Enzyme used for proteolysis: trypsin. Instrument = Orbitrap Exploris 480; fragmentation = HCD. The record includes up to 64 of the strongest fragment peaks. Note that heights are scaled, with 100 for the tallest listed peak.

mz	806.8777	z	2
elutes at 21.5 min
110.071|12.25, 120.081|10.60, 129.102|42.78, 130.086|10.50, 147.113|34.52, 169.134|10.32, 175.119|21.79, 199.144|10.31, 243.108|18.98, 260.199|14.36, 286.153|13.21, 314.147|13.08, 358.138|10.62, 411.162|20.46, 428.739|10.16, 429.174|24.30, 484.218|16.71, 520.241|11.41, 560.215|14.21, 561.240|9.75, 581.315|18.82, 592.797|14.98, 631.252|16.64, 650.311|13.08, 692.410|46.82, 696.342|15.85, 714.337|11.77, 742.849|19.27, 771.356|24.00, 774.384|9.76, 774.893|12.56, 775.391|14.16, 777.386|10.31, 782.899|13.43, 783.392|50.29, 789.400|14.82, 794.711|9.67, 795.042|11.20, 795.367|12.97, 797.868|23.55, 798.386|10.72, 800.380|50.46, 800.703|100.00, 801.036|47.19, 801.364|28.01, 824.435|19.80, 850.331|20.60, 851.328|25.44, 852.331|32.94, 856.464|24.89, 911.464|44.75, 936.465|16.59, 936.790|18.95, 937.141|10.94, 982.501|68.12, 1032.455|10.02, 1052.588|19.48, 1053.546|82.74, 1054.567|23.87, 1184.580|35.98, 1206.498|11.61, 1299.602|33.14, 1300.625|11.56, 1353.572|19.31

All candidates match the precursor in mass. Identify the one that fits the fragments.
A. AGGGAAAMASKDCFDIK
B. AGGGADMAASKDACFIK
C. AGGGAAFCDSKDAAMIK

The answer is B.

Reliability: 0.99
Ions assigned:
* 147.113 = y1
* 260.199 = y2
* 581.315 = y5
* 696.342 = y6
* 824.435 = y7
* 911.464 = y8
* 982.501 = y9
* 1053.546 = y10
* 1184.580 = y11
* 592.797 = y11(2+)
* 1299.602 = y12
* 650.311 = y12(2+)
* 714.337 = y14(2+)
* 742.849 = y15(2+)
* 771.356 = y16(2+)
* 243.108 = b4
* 314.147 = b5
* 429.174 = b6
* 560.215 = b7
* 631.252 = b8
* 1032.455 = b12
* 1206.498 = b14
* 1353.572 = b15
* 129.102 = y1-18
* 130.086 = y1-17
* 411.162 = b6-18
* 286.153 = a5
* 797.868 = precursor-18(2+)
* 120.081 = imm(F)